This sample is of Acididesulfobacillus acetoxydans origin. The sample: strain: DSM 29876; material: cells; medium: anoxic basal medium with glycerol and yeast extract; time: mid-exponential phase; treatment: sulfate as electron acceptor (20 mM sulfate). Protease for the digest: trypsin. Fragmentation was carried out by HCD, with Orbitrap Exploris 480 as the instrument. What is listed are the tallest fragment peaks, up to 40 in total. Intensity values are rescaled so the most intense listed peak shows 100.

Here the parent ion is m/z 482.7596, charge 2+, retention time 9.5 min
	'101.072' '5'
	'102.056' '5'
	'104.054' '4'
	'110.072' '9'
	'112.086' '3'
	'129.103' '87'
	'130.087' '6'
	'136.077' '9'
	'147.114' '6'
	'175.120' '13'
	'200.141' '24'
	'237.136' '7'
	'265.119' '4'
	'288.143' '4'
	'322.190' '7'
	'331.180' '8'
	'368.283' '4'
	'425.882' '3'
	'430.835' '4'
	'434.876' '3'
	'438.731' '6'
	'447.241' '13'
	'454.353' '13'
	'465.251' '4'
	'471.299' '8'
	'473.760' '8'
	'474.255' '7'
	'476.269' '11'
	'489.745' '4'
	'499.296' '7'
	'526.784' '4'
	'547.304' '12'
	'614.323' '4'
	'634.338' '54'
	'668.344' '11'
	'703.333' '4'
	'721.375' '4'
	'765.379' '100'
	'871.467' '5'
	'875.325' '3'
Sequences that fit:
- AKMSAGMLR (prob. 0.99)
Modified residues: none
Chemical formula: C39H73N13O11S2
Calculated monoisotopic mass: 963.4994 Da
Precursor mass error: +5.4 ppm
Share of listed intensity explained: 50%
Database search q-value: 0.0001
Source protein: Transcriptional repressor NrdR (nrdR, A0A8S0WEE0)
Protein's organism: Acididesulfobacillus acetoxydans
Precursor neutral mass: 963.505 Da
Order not fixed by the main ion series: G6-L8
Labelled peaks:
765.379 y7
634.338 y6
200.141 b2
447.241 y8^2+
175.120 y1
547.304 y5
476.269 y4
331.180 b3
438.731 y8-NH3^2+
104.054 Imm-M
112.086 Imm-R-NH3